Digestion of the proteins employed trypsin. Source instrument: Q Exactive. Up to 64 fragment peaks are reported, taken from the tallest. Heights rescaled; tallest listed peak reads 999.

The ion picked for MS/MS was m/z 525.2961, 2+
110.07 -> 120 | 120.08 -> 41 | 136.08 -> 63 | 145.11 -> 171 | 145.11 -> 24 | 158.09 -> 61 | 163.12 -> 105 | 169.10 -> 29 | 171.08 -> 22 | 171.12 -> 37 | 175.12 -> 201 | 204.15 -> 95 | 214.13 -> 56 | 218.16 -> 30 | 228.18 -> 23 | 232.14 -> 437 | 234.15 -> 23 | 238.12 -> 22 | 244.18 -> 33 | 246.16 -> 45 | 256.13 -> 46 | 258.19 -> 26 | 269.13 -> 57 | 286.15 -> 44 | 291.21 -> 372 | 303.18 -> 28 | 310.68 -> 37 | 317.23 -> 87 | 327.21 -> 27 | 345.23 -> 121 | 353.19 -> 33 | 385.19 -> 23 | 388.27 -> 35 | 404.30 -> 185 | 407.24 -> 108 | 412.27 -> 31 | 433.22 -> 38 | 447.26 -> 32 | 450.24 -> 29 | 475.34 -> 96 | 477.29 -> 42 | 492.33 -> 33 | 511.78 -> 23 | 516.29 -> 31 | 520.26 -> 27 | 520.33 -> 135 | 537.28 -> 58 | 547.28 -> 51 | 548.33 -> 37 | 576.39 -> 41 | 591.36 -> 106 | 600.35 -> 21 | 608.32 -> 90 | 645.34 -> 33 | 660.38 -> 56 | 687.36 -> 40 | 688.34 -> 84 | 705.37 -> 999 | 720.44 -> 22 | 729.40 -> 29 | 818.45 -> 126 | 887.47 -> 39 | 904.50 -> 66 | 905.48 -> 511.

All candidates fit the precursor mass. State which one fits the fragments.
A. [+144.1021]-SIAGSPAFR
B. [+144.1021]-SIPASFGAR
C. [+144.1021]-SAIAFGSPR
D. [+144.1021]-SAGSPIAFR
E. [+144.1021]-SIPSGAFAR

B.

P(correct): 0.99
Explained peaks:
Imm-F	120.08
whole tag	145.11
y1-NH3	158.09
internal-PA	169.10
y1	175.12
a1	204.15
b1	232.14
internal-PAS-H2O	238.12
y2	246.16
internal-PAS	256.13
y3-NH3	286.15
y3	303.18
a2	317.23
b2-H2O	327.21
b2	345.23
y7++	353.19
y4-NH3	433.22
y4	450.24
p-H2O++	516.29
y5-NH3	520.26
y5	537.28
b5	600.35
y6	608.32
y7-H2O	687.36
y7-NH3	688.34
y7	705.37
b6-H2O	729.40
y8	818.45